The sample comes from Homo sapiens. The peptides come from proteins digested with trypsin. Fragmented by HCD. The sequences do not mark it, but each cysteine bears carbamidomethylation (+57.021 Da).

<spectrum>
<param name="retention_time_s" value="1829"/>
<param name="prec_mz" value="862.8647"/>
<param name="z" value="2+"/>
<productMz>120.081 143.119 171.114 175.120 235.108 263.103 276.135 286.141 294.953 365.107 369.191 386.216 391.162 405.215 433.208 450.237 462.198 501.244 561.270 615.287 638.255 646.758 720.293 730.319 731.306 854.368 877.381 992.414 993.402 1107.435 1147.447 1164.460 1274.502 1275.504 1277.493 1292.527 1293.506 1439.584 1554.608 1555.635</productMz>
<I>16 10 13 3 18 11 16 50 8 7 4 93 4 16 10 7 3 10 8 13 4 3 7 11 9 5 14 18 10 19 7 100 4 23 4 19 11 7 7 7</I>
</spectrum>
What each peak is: y1 (175.120), y3 (386.216), y4 (501.244), y5 (615.287), y6 (730.319), y7 (877.381), y8 (992.414), y9 (1107.435), y10 (1164.460), y11 (1292.527), y11(2+) (646.758), y12 (1439.584), y12(2+) (720.293), y13 (1554.608), b2 (171.114), b3 (286.141), b4 (433.208), b5 (561.270), y3-NH3 (369.191), y10-NH3 (1147.447), y11-H2O (1274.502), y11-NH3 (1275.504), y11-NH3(2+) (638.255), a2 (143.119), a4 (405.215), DF-CO internal (235.108), DF internal (263.103), FQ internal (276.135), DFQ internal (391.162), ADFQ internal (462.198), F immonium (120.081)
Sequence: VADFQGN[Deamidated]DFDNDPNR
Reliability: 0.99
Alternatives: -
Mods: deamidation on N7; Chemical formula: C72H101N21O29; Monoisotopic mass: 1723.7074 Da; Error: +4.3 ppm; Share of listed intensity explained: 89%; Organism: Homo sapiens